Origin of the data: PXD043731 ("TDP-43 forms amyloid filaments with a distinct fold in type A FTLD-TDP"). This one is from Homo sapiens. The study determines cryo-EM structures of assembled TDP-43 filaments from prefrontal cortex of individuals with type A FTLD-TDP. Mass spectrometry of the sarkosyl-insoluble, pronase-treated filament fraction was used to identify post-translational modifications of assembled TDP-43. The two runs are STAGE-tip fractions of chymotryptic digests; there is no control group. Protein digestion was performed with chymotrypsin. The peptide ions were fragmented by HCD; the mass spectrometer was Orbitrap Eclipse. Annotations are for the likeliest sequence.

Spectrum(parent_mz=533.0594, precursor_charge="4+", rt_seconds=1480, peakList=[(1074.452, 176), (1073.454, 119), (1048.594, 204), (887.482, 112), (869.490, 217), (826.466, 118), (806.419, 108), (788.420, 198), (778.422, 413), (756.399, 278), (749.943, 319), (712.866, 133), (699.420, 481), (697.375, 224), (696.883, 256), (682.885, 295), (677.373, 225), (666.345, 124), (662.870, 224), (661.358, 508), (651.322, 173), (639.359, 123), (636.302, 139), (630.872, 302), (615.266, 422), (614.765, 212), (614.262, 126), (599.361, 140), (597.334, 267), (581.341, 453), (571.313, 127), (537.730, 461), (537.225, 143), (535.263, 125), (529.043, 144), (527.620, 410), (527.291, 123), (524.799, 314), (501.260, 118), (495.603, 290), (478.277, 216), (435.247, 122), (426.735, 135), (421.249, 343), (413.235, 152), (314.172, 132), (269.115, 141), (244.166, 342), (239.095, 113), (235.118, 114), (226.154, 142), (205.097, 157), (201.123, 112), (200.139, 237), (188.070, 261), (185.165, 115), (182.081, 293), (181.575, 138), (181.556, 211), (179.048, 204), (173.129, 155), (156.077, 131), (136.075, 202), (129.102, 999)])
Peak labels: y2 at 244.166; y4 at 478.277; y6 at 677.373; y7 at 778.422; y10 at 1048.594; y10^2+ at 524.799; y11^2+ at 581.341; y12^2+ at 630.872; b2 at 200.139; b6 at 571.313; b8 at 756.399; b9 at 869.490; b9^2+ at 435.247; y1-H2O at 129.102; y2-H2O at 226.154; b9-NH3^2+ at 426.735
Suggested sequence: KAAKDGANIVIAAKTAQPHPK
Posterior probability: 0.99
Chemical formula: C94H161N29O27
Calculated mass: 2128.2117 Da
Error: -1.5 ppm
Explained intensity: 33%
From protein: Hydroxysteroid dehydrogenase-like protein 2 (HSDL2, Q6YN16)
Taxon: Homo sapiens
Peptide ends: one end was not made by the enzyme
Residues whose order the peaks leave open: K1-A2, A3-G6, A7-N8, A12-K14, A16-Q17, P18-H19, P20-K21